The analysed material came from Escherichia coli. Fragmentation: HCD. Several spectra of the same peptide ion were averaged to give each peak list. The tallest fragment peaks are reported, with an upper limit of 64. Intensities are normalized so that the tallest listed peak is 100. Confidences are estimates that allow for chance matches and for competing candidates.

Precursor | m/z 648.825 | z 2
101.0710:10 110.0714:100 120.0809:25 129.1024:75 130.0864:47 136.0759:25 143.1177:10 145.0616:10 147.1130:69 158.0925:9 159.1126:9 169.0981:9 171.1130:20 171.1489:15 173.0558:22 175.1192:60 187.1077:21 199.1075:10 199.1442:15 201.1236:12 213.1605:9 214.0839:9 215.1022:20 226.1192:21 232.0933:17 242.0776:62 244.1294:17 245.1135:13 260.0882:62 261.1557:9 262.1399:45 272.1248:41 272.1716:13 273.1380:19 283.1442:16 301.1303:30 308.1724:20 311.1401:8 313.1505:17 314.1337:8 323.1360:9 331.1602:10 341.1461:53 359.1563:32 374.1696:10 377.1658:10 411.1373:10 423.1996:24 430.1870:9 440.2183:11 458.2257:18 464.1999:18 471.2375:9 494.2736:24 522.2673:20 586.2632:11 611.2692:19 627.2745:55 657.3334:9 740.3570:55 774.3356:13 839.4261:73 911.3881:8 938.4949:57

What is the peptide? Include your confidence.
DGSVVVLGYT(ox)DR (confidence 99%)

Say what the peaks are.
839.4261: y7, 260.0882: b3, 242.0776: b3-H2O, 175.1192: y1, 938.4949: y8, 627.2745: y5, 740.3570: y6, 341.1461: b4-H2O, 359.1563: b4, 136.0759: Y immonium, 173.0558: b2, 226.1192: GSV-H2O internal, 187.1077: SV internal, 171.1130: LG internal, 458.2257: b5, 232.0933: a3, 244.1294: GSV internal, 171.1489: VV-CO internal, 199.1442: VV internal, 440.2183: b5-H2O, 331.1602: a4, 145.0616: a2, 143.1177: LG-CO internal, 158.0925: y1-NH3, 169.0981: SV-H2O internal, 213.1605: VL internal, 159.1126: SV-CO internal

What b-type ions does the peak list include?
b2, b3, b4 and b5.